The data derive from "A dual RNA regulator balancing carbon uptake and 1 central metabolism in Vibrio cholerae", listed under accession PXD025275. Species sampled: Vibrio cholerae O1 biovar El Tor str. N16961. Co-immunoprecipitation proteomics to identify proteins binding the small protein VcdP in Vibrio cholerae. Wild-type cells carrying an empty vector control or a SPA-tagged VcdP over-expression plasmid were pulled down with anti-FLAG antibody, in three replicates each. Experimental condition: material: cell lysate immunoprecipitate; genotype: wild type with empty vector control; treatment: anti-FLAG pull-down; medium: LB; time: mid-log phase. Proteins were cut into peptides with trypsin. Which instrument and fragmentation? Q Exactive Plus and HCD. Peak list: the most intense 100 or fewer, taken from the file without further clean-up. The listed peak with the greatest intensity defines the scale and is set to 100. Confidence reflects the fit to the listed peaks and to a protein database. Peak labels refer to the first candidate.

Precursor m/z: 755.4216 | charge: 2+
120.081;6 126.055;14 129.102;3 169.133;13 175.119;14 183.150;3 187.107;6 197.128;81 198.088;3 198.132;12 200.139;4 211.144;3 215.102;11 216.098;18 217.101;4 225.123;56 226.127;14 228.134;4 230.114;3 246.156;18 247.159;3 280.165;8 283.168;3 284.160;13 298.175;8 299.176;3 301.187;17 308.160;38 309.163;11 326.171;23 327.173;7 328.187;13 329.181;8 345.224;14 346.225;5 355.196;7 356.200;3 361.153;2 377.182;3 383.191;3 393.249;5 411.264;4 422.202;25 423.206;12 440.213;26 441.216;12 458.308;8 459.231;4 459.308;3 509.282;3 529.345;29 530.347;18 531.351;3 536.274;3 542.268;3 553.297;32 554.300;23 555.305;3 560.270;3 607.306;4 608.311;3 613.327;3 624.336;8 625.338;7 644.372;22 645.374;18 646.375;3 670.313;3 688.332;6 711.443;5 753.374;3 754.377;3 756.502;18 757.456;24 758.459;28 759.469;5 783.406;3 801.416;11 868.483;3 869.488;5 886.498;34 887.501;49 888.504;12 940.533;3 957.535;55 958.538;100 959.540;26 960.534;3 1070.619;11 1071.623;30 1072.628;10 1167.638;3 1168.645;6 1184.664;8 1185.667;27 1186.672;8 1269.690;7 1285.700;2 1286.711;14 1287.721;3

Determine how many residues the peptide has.
The peptide has 14 residues.

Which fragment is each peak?
175.12: y1; 246.16: y2; 345.22: y3; 458.31: y4; 529.35: y5; 644.37: y6; 757.46: y7; 886.50: y8; 957.54: y9; 1070.62: y10; 1184.66: y11; 1285.70: y12; 126.06: b1; 225.12: b2; 326.17: b3; 440.21: b4; 553.30: b5; 624.34: b6; 753.37: b7; 868.48: y8-H2O; 1167.64: y11-NH3; 308.16: b3-H2O; 422.20: b4-H2O; 536.27: b5-NH3; 607.31: b6-NH3; 197.13: a2; 298.18: a3; 198.09: int TN-H2O; 200.14: int NL-CO; 216.10: int TN; 228.13: int NL; 329.18: int TNL; 198.13: a2 isotope; 217.10: int TN isotope; 226.13: b2 isotope; 247.16: y2 isotope; 299.18: a3 isotope; 309.16: b3-H2O isotope; 327.17: b3 isotope; 346.23: y3 isotope; 423.21: b4-H2O isotope; 441.22: b4 isotope; 459.31: y4 isotope; 530.35: y5 isotope; 531.35: y5 2nd isotope; 554.30: b5 isotope; 555.31: b5 2nd isotope; 608.31: b6-NH3 isotope; 645.37: y6 isotope; 646.38: y6 2nd isotope; 754.38: b7 isotope

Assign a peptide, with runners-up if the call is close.
[+27.9949]-PVTNLAELDALVAR
How sure: high, 85%

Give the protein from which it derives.
Aldehyde-alcohol dehydrogenase (VC_2033, Q9KQG5), residues 2 to 15.

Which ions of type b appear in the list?
b1, b2, b3, b4, b5, b6 and b7.

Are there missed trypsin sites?
None.

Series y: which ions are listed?
y1, y2, y3, y4, y5, y6, y7, y8, y9, y10, y11 and y12.